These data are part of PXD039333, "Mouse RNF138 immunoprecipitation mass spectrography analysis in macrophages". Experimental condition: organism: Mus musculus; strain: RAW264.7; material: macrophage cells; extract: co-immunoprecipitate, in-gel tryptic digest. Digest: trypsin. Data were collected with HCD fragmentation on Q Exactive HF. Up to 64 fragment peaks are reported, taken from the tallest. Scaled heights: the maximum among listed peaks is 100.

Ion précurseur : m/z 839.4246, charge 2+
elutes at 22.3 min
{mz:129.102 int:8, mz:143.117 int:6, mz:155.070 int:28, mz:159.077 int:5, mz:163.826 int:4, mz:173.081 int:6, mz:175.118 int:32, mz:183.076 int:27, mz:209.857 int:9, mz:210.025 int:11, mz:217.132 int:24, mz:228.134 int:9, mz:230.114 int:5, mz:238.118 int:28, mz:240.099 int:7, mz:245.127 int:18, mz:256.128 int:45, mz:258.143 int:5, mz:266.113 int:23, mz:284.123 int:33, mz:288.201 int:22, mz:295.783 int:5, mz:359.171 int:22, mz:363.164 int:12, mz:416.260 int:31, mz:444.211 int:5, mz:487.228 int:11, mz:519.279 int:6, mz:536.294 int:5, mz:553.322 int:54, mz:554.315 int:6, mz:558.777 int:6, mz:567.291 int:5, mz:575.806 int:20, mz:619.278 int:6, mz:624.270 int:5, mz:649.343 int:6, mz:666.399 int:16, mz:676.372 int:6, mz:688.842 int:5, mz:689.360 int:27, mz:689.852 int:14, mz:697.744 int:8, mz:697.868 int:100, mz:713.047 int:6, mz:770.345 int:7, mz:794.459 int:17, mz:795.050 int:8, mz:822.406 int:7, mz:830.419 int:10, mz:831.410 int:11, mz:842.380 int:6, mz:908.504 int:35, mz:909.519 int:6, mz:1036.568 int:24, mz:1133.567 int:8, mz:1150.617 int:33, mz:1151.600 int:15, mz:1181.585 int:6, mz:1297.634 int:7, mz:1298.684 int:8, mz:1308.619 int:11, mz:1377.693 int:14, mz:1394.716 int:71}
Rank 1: (fo)-GPTPFNQNQLHQLR, probability 90%
Matched intensity: 74%
Cleavages seen: 12 of 13
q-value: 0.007
Precursor neutral mass: 1676.835 Da
Stretches of unproven order: G1-P2
Assigned peaks: y1 = 175.118; y2 = 288.201; y3 = 416.260; y4 = 553.322; y5 = 666.399; y6 = 794.459; y7 = 908.504; y8 = 1036.568; y9 = 1150.617; y9^2 = 575.806; y10^2 = 649.343; y11 = 1394.716; y11^2 = 697.868; b2 = 183.076; b3 = 284.123; b7 = 770.345; y4-NH3 = 536.294; y9-NH3 = 1133.567; y9-NH3^2 = 567.291; y11-NH3 = 1377.693; y11-NH3^2 = 689.360; b3-H2O = 266.113; b4-H2O = 363.164; b6-H2O = 624.270; a3 = 256.128; prec-H2O^2 = 830.419; internal-PF-CO = 217.132; internal-PF = 245.127; internal-PFN = 359.171; internal-PFNQ = 487.228; y11-NH3^2 M+1 = 689.852; y7 M+1 = 909.519